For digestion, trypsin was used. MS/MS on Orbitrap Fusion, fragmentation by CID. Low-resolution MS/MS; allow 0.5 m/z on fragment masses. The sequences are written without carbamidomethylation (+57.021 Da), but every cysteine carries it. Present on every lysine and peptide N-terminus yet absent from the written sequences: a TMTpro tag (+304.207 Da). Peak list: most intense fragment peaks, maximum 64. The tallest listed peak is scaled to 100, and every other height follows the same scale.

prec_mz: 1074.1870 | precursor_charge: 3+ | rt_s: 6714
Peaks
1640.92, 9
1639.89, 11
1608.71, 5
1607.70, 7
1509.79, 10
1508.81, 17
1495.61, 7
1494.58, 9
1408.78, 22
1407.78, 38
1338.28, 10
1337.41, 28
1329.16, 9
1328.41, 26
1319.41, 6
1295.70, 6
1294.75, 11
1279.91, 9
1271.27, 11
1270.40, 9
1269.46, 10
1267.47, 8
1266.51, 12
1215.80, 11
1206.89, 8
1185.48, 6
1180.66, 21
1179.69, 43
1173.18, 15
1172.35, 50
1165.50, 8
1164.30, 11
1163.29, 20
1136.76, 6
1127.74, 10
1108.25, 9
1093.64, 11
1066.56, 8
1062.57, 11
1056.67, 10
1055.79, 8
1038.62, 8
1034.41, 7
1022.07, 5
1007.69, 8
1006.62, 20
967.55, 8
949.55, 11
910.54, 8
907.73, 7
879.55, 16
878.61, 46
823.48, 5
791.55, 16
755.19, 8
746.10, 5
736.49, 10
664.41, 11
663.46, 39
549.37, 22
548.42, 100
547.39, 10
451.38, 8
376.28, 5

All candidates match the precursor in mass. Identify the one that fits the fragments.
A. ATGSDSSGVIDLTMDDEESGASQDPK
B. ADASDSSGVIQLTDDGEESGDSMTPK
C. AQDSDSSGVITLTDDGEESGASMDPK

A: ATGSDSSGVIDLTMDDEESGASQDPK.

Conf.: near certain
Ions assigned: b1 = 376.28, y1 = 451.38, y8^2 = 547.39, y2 = 548.42, y2+i = 549.37, y3 = 663.46, y3+i = 664.41, b5 = 736.49, b13-18^2 = 746.10, b13^2 = 755.19, y4 = 791.55, b6 = 823.48, y5 = 878.61, y5+i = 879.55, y14^2 = 907.73, b7 = 910.54, y6 = 949.55, b8 = 967.55, y7 = 1006.62, y7+i = 1007.69, a9 = 1038.62, b18-18^2 = 1055.79, b9 = 1066.56, y8 = 1093.64, b19^2 = 1108.25, y18^2 or b20-18^2 = 1127.74, b20^2 = 1136.76, b21-18^2 = 1163.29, b21^2 = 1172.35, b10 = 1179.69, b10+i = 1180.66, b22-18^2 = 1206.89, b22^2 = 1215.80, b23^2 = 1279.91, b11 = 1294.75, b11+i = 1295.70, b24-18^2 = 1328.41, b24^2 = 1337.41, b12 = 1407.78, b12+i = 1408.78, b13 = 1508.81, b13+i = 1509.79, b14 = 1639.89, b14+i = 1640.92